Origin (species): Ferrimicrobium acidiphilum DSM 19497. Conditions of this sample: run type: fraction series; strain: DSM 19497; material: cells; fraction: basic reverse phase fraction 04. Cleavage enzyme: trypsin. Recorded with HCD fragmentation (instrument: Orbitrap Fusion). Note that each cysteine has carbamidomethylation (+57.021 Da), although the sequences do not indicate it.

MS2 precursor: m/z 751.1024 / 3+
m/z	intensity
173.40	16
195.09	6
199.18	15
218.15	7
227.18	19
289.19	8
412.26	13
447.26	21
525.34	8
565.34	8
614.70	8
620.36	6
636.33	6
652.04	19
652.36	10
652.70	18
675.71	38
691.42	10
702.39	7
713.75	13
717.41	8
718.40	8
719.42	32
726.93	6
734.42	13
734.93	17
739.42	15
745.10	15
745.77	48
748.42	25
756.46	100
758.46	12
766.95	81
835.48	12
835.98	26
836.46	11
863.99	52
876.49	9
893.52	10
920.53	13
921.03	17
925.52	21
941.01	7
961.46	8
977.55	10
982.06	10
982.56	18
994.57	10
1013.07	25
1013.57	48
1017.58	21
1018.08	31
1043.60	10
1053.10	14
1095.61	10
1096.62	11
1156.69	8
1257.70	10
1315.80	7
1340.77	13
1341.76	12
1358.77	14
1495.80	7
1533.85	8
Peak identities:
218.15 y2
289.19 y3
756.46 y8
893.52 y9
447.26 y9^2
994.57 y10
1095.61 y11
766.95 y16^2
835.48 y17^2
863.99 y18^2
920.53 y19^2
977.55 y20^2
652.04 y20^3
1013.07 y21^2
675.71 y21^3
227.18 b2
412.26 b4
525.34 b5
719.42 b7
1043.60 b11
1156.69 b12
1358.77 b14
748.42 b15^2
925.52 b19^2
982.06 b20^2
1017.58 b21^2
1053.10 b22^2
876.49 y9-NH3
565.34 b6-NH3
702.39 b7-NH3
620.36 b13-H2O^2
1340.77 b14-H2O
1341.76 b14-NH3
739.42 b15-H2O^2
199.18 a2
691.42 a7
745.10 p-H2O^3
195.09 int. GH
921.03 y19^2 isotope
982.56 b20^2 isotope
1013.57 y21^2 isotope
1018.08 b21^2 isotope
1096.62 y11 isotope
Matches:
  LLANLGHPAGVITTHPSAVIAAK | confident, 99%
Formula: C102H171N29O28
Theoretical neutral mass: 2250.2848 Da
Mass error: +0.2 ppm
Explained intensity: 76%
Cleavages seen: 15 of 22
Protein: Glycerol-3-phosphate responsive antiterminator (FEAC_21430, A0A0D8FV75)
Residues: 81-103
Taxon: Ferrimicrobium acidiphilum
Precursor neutral mass: 2250.285 Da